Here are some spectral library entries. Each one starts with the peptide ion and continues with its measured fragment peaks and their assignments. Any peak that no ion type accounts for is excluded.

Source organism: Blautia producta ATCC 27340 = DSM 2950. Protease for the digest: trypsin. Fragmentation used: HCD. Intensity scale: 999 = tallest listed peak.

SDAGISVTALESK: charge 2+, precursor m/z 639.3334
102.055 [297] imm E
129.102 [370] y1-H2O
147.112 [199] y1
203.066 [278] b2
234.145 [105] y2
313.114 [117] b4-H2O
314.171 [157] int. ALE
331.124 [408] b4
476.268 [106] y4
648.355 [320] y6
747.418 [127] y7
834.456 [999] y8
947.543 [104] y9
1004.564 [221] y10
Estimated confidence: 99%

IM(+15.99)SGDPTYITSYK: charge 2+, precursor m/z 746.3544
129.102 [535] y1-H2O
130.086 [160] y1-NH3
136.075 [156] imm Y
147.112 [273] y1
261.125 [424] b2
397.208 [143] y3
498.257 [259] y4
611.341 [128] y5
972.499 [999] y8
1144.535 [201] y10
1231.584 [862] y11
Estimated confidence: 99%

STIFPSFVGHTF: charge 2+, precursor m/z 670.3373
110.070 [184] imm H
120.080 [592] imm F
171.075 [184] b2-H2O
189.086 [268] b2
284.158 [999] b3-H2O
302.168 [232] b3
404.190 [207] y3
461.209 [162] y4
560.279 [155] y5
707.342 [160] y6
776.366 [155] y7-H2O
794.384 [173] y7
873.424 [319] y8-H2O
891.430 [710] y8
1038.491 [253] y9
Estimated confidence: 99%

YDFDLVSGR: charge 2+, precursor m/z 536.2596
120.080 [439] imm F
136.075 [999] imm Y
158.092 [54] y1-NH3
175.118 [78] y1
201.123 [135] int. DL-CO
229.118 [49] int. DL
235.106 [70] int. DF-CO
244.128 [45] int. VSG
251.101 [295] a2
263.101 [68] int. DF
279.095 [311] b2
302.145 [72] y3-NH3
319.170 [274] y3
376.185 [60] int. FDL
378.127 [71] int. DFD
418.238 [358] y4
531.321 [538] y5
646.346 [472] y6
793.415 [742] y7
908.439 [411] y8
Estimated confidence: 99%

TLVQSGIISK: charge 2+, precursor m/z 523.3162
101.071 [213] imm Q
129.102 [404] y1-H2O
147.112 [129] y1
173.128 [138] int. IS-CO
183.113 [160] int. IS-H2O
187.143 [999] a2
201.122 [274] int. IS
215.138 [616] b2
217.117 [639] y2-NH3
228.133 [104] int. VQ
234.143 [144] y2
347.225 [127] y3
604.364 [307] y6
715.399 [210] y7-NH3
732.422 [276] y7
831.493 [503] y8
Estimated confidence: 99%

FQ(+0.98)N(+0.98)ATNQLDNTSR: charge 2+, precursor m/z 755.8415
120.080 [999] imm F
159.075 [143] int. N(+0.98)A-CO
175.117 [112] y1
187.070 [53] int. N(+0.98)A
216.096 [74] int. TN
249.121 [605] a2
262.148 [107] y2
270.107 [83] int. N(+0.98)AT-H2O
277.116 [305] b2
288.116 [80] int. N(+0.98)AT
363.197 [119] y3
435.185 [74] a4
463.181 [72] b4
477.237 [434] y4
592.264 [523] y5
705.346 [546] y6
816.383 [82] y7-NH3
833.404 [372] y7
930.422 [81] y8-NH3
947.446 [427] y8
1031.467 [94] y9-NH3
1048.493 [720] y9
1119.528 [199] y10
1216.544 [71] y11-H2O
1217.533 [148] y11-NH3
1234.559 [739] y11
Estimated confidence: 95%